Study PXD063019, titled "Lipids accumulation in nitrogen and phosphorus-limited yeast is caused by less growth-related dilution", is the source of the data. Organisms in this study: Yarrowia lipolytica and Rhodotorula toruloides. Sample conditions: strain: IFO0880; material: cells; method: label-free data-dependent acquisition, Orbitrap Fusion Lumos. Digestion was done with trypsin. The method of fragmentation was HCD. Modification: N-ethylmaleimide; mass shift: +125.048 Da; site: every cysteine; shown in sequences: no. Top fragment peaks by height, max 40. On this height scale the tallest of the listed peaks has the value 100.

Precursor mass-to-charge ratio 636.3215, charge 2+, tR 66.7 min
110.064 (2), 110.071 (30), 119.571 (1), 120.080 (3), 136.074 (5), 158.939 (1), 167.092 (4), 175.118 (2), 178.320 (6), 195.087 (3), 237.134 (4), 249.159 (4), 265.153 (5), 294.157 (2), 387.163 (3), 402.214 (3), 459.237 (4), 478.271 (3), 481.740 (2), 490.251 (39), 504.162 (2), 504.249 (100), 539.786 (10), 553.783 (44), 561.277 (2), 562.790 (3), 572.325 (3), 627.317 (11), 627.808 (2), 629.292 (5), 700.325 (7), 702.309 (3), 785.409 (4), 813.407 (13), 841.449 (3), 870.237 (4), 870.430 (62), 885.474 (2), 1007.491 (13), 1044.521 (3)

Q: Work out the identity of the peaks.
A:
y2 265.153
y3 402.214
y4 459.237
y5 572.325
y8 885.474
b3 387.163
b5 629.292
b6 700.325
b7 813.407
b8 870.430
b9 1007.491
b9^2+ 504.249
b10^2+ 553.783
p-H2O^2+ 627.317
p-NH3^2+ 627.808
int GH-CO 167.092
int GH 195.087
int HV 237.134
int GHV 294.157
immonium H 110.071
immonium F 120.080

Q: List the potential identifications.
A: RDDLEALGHVF, 99%

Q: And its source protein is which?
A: non-specific serine/threonine protein kinase (B0I71DRAFT_129916, A0A1D8NK33, Yarrowia lipolytica), residues 200 to 210; it is shared, with other genes numbering 4.

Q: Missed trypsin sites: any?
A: 1, located after R1.

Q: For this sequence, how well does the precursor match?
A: Error -1.7 ppm vs. calculated m/z 636.3226.

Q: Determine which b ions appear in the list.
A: b3, b5, b6, b7, b8, b9 and b10.